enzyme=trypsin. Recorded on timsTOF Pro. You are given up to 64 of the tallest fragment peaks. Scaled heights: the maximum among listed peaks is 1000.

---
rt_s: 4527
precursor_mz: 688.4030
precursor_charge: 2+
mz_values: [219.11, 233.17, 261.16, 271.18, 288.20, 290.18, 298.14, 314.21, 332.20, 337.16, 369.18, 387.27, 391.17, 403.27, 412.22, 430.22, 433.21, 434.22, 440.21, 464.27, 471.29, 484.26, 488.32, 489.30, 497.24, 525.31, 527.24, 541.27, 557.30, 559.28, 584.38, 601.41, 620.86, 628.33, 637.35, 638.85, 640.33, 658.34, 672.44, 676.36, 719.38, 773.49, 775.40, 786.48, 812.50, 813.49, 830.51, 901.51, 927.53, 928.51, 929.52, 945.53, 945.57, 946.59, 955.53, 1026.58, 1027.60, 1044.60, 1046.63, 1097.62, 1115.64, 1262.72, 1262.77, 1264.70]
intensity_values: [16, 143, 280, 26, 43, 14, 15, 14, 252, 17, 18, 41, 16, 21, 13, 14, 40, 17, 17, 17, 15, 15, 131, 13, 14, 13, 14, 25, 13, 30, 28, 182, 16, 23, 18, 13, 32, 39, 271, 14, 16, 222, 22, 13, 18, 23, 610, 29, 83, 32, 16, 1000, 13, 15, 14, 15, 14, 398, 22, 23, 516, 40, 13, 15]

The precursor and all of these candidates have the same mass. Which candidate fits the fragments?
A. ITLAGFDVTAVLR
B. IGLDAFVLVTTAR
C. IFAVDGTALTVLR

Pick C, IFAVDGTALTVLR.

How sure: 0.99
Annotated peaks: 288.20 is y2, 387.27 is y3, 488.32 is y4, 601.41 is y5, 672.44 is y6, 773.49 is y7, 830.51 is y8, 945.53 is y9, 1044.60 is y10, 1115.64 is y11, 1262.72 is y12, 261.16 is b2, 332.20 is b3, 775.40 is b8, 271.18 is y2-NH3, 471.29 is y4-NH3, 584.38 is y5-NH3, 812.50 is y8-H2O, 813.49 is y8-NH3, 927.53 is y9-H2O, 928.51 is y9-NH3, 464.27 is y9-H2O 2+, 1026.58 is y10-H2O, 1097.62 is y11-H2O, 233.17 is a2, 219.11 is int. FA, 314.21 is int. LTV, 433.21 is int. FAVD